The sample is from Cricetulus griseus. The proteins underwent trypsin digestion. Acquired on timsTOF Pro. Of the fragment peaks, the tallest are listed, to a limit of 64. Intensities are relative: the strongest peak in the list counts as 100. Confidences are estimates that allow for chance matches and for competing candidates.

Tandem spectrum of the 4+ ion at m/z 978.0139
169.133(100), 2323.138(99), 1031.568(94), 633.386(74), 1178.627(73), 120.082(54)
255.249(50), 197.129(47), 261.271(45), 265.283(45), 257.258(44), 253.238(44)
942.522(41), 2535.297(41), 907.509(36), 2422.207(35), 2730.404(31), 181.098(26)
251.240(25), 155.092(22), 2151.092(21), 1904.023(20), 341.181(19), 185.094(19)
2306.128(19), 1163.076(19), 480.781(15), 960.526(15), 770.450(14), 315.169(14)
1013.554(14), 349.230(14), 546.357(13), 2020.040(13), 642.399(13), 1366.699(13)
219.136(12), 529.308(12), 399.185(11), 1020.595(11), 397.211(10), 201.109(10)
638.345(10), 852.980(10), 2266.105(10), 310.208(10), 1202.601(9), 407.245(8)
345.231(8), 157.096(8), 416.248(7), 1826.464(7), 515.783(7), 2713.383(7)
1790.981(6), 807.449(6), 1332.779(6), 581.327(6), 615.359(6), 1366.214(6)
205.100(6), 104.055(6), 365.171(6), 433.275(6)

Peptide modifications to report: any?
Yes. What should be reported: a TMTpro tag on the N-terminus.

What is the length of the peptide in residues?
34 amino acid residues.

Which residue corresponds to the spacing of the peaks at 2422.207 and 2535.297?
Spacing 113.090 -> leucine or isoleucine (L/I), residue mass 113.084.

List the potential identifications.
[+304.2071]-QLSPTEAFPVLVGDMDNSGSLNAQIIHQLSPGLR
Probability: 99%
Lower-ranked matches: none found

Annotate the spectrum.
104.06 (M immonium), 120.08 (F immonium), 157.10 (internal VG), 169.13 (internal PV-CO), 197.13 (internal PV), 399.19 (internal PTEA), 433.28 (b1+), 529.31 (y5+), 546.36 (b2+), 581.33 (internal PVLVGD), 633.39 (b3+), 642.40 (y6+), 770.45 (y7+), 907.51 (y8+), 942.52 (b6-H2O+), 960.53 (b6+), 1013.55 (b7-H2O+), 1020.60 (y9+), 1031.57 (b7+), 1178.63 (b8+), 1202.60 (y23-H2O++), 1332.78 (y12+), 1366.21 (y26++), 1790.98 (y17+), 2020.04 (y19+), 2151.09 (y20+), 2266.11 (y21+), 2306.13 (y22-NH3+), 2323.14 (y22+), 2422.21 (y23+), 2535.30 (y24+), 2713.38 (y26-H2O+)

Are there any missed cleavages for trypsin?
Zero missed sites.